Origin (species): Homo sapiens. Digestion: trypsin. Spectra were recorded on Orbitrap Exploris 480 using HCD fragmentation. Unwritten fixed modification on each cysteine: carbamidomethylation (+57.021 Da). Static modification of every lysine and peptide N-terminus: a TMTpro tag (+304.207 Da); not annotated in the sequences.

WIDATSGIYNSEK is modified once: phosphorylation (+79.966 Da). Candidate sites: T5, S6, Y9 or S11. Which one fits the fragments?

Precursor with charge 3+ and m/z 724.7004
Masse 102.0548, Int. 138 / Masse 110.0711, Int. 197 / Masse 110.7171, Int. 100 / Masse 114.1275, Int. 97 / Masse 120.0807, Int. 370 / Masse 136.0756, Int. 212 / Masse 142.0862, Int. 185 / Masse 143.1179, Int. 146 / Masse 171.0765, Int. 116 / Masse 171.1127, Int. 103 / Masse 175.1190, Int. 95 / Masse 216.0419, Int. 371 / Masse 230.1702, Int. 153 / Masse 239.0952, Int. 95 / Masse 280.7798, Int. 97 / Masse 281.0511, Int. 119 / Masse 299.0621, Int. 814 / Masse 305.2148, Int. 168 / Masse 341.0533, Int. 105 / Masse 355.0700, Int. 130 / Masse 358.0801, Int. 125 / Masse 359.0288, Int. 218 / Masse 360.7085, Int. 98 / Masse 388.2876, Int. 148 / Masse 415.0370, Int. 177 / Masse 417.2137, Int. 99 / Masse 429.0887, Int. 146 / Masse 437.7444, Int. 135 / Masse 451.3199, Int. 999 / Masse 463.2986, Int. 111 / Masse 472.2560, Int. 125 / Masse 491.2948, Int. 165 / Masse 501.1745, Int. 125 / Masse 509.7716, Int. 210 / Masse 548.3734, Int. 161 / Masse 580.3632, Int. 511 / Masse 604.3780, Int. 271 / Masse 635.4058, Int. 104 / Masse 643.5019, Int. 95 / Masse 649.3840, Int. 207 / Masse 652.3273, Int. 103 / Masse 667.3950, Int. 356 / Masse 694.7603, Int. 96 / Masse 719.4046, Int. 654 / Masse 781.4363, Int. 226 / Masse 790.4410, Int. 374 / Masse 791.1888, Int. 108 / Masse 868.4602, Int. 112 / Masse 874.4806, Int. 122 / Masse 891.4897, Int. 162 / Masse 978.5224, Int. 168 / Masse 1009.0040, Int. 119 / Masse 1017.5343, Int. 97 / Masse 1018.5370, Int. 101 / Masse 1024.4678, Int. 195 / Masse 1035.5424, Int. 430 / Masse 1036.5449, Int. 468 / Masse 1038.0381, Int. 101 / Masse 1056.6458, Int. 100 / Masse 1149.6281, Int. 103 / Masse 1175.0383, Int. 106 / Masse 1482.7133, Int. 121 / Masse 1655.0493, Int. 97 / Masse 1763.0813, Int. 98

The site is Y9: WIDATSGIY[Phospho]NSEK. With the modification on Y9 there is a fit to y3 at 667.3950 and y4 at 781.4363; with it on S11 there is not. b6 at 978.5224, y5 at 1024.4678 and b7 at 1035.5424 can be explained by Y9 but not by S6. Looking at b6 at 978.5224, y5 at 1024.4678 and b7 at 1035.5424, the match is with Y9, not with T5.

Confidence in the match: 0.99
Fragment matches:
451.3199 y1
580.3632 y2
667.3950 y3
781.4363 y4
1024.4678 y5
491.2948 b1
604.3780 b2
719.4046 b3
790.4410 b4
891.4897 b5
978.5224 b6
1035.5424 b7
649.3840 y3-H2O
1017.5343 b7-H2O
463.2986 a1
143.1179 GI-CO internal
171.1127 GI internal
358.0801 Y[Phospho]N internal
501.1745 SGIY[Phospho] internal
102.0548 Imm-E
136.0756 Imm-Y
216.0419 Imm-Y(ph)
305.2148 cleaved tag
1018.5370 b7-H2O iso1
1036.5449 b7 iso1